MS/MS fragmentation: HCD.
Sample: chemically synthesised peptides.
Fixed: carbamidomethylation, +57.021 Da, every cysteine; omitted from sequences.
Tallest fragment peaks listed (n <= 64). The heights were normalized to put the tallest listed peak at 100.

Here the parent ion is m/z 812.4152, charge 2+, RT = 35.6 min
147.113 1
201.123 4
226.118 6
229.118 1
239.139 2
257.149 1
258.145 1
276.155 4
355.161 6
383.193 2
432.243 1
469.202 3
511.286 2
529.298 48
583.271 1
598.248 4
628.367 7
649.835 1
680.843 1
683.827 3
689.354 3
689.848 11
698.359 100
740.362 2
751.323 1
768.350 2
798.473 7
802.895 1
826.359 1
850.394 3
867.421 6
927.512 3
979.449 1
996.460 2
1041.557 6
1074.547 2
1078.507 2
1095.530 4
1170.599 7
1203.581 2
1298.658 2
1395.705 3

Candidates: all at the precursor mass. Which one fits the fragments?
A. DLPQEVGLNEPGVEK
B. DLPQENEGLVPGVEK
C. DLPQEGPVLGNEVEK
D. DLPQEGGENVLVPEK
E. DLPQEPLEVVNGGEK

DLPQENEGLVPGVEK, labeled B. Count the b and y ions that match: 13 for A, 18 for B, 10 for C, 13 for D and 10 for E.

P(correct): 0.99
What each peak is: 147.113: y_1, 201.123: a_2, 226.118: int(PQ), 229.118: b_2, 258.145: y_2-H2O, 276.155: y_2, 355.161: int(PQE), 383.193: int(PGVE), 432.243: y_4, 469.202: int(PQEN), 511.286: y_5-H2O, 529.298: y_5, 583.271: b_5, 598.248: int(PQENE), 628.367: y_6, 649.835: y_12++, 689.354: y_13-H2O++, 689.848: y_13-NH3++, 698.359: y_13++, 798.473: y_8, 826.359: b_7, 927.512: y_9, 996.460: b_9, 1041.557: y_10, 1078.507: b_10-NH3, 1095.530: b_10, 1170.599: y_11, 1298.658: y_12, 1395.705: y_13